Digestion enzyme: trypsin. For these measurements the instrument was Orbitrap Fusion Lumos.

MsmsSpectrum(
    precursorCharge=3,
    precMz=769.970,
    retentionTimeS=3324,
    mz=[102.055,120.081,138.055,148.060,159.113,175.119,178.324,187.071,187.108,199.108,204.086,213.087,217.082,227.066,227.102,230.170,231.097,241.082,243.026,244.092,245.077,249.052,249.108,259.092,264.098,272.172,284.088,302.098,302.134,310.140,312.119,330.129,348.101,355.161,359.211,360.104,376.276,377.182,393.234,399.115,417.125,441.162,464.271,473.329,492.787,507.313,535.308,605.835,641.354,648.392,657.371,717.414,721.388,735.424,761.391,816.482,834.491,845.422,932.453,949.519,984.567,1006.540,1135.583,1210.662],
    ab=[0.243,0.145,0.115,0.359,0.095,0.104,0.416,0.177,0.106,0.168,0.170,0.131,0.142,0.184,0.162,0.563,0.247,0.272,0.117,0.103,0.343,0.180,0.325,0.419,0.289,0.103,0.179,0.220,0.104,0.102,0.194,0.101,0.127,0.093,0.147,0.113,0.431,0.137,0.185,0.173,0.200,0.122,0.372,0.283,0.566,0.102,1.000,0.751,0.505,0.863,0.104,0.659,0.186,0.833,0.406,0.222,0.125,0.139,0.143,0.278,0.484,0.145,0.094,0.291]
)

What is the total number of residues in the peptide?
Number of residues: 19.

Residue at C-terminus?
Glutamate, E.

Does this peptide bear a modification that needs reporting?
Yes. Reportable: a TMT 6/10/11-plex tag on the N-terminus and methylthio (MMTS) blocking on C17.

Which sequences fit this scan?
[+229.1629]-YAALSVDGEDEDEGDDC[+45.9877]TE - 0.99

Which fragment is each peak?
102.055 -> Imm-E, 148.060 -> y1, 230.170 -> intact tag, 231.097 -> y2-H2O, 249.108 -> y2, 284.088 -> DGE-H2O internal, 302.098 -> DGE internal, 302.134 -> SVD internal, 360.104 -> DED internal, 393.234 -> b1, 417.125 -> DGED internal, 464.271 -> b2, 507.313 -> a3, 535.308 -> b3, 648.392 -> b4, 717.414 -> b5-H2O, 735.424 -> b5, 816.482 -> b6-H2O, 834.491 -> b6, 949.519 -> b7, 1006.540 -> b8, 1135.583 -> b9

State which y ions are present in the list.
y1 and y2.

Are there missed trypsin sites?
There are none.

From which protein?
Eukaryotic translation initiation factor 4B (Eif4b, Q8BGD9), residues 593 to 611.

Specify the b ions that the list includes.
b1, b2, b3, b4, b5, b6, b7, b8 and b9.